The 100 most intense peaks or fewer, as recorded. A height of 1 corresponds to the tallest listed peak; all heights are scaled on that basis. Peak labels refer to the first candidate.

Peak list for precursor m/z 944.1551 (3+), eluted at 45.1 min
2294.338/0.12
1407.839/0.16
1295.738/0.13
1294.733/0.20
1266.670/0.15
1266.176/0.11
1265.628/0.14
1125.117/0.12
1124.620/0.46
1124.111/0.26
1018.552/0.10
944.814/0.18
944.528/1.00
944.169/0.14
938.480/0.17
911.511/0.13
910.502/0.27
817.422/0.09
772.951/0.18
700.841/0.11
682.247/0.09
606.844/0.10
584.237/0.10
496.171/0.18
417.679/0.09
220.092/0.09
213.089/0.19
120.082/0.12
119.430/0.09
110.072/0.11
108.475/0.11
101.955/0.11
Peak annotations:
110.072  imm(H)
213.089  internal-DP
496.171  b5-NH3+
584.237  b6+
772.951  y14++
910.502  y8+
911.511  y8+ isotope
938.480  prec-NH3+++
1124.111  y20++
1124.620  y10+
1294.733  y12+
1295.738  y12+ isotope
1407.839  y13+
Best candidate: QGDPDAPDYDVIHLGLTLPLEELGPR (prob. 60%)

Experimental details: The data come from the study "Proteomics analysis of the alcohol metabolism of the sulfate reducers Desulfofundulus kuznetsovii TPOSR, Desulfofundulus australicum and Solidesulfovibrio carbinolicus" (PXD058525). Recorded for this sample: material: cells; genotype: wild type; treatment: electron donor: ethanol; dose: 20 mM; medium: sulfate basal medium with cobalt and vitamin B12; time: mid-exponential phase. Digest: trypsin. For these measurements the instrument was Orbitrap Exploris 480 and fragmentation was done by HCD.